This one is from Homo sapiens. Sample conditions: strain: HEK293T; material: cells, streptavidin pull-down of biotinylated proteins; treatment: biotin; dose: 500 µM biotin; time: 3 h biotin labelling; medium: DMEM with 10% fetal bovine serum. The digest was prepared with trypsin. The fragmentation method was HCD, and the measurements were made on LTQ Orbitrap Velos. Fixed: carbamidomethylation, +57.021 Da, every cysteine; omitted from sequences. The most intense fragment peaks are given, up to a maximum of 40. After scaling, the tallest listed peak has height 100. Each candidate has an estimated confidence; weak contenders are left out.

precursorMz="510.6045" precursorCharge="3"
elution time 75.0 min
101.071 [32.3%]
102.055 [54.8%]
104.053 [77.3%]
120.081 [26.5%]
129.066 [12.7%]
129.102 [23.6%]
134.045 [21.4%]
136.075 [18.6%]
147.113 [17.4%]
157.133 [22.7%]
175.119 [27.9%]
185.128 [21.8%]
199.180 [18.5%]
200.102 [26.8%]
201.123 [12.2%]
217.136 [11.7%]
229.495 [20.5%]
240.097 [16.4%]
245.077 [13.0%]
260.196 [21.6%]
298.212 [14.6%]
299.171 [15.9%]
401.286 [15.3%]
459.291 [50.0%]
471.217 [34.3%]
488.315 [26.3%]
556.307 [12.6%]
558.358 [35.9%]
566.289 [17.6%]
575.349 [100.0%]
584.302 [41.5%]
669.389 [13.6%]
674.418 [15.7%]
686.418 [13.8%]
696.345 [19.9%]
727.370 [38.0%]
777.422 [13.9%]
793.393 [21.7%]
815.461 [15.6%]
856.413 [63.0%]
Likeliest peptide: SPSAQLMEQVAQLK
Conf.: 0.99
Elemental formula: C65H112N18O22S
Calculated mass: 1528.7919 Da
Precursor error: -0.2 ppm
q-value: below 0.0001
Observed mass: 1528.792 Da
Identified fragments: 104.053: M immonium, 102.055: E immonium, 459.291: y(4), 584.302: b(6), 558.358: y(5), 471.217: b(5), 101.071: Q immonium, 129.102: y(1)-18, 260.196: y(2), 566.289: b(6)-18, 147.113: y(1), 299.171: int(QVA), 815.461: y(7), 686.418: y(6), 669.389: y(6)-17, 556.307: a(6)
Likely interfering peptide: NLRDIDEVSSLLR/3 at m/z 510.61, with 175.119: y(1), 401.286: y(3), 488.315: y(4), 575.349: y(5), 674.418: y(6), 727.370: b(6), 856.413: b(7)